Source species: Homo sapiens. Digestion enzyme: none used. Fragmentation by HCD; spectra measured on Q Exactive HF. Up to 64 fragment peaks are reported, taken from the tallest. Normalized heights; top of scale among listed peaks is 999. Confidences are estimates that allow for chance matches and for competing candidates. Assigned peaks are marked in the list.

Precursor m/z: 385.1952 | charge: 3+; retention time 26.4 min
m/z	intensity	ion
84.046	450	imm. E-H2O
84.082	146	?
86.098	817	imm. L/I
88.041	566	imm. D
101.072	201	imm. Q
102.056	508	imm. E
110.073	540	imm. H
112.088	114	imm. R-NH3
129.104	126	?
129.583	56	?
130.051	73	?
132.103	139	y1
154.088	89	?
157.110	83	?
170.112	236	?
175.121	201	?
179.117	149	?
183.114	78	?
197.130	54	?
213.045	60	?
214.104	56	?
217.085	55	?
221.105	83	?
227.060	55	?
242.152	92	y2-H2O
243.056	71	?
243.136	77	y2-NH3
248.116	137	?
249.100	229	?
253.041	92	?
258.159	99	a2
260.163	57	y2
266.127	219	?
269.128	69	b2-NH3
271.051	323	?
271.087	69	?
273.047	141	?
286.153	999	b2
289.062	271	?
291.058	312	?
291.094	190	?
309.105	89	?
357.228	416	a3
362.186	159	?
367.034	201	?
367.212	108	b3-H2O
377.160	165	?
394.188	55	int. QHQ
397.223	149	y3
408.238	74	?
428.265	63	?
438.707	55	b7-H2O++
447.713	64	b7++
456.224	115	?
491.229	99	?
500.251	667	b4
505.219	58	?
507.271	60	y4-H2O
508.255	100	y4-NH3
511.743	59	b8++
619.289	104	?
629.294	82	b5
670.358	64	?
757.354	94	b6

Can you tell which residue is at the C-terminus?
L/I (leucine or isoleucine).

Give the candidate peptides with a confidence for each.
- REVDEQHQL, probability 99%

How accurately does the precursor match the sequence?
Taking 385.1914 as the calculated m/z, the error equals +9.9 ppm.

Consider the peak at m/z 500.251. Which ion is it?
The ion b4 accounts for m/z 500.251: the first 4 residues (REVD), charge 1+.

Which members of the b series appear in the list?
b2, b4, b5, b6, b7 and b8.

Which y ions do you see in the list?
y1, y2 and y3.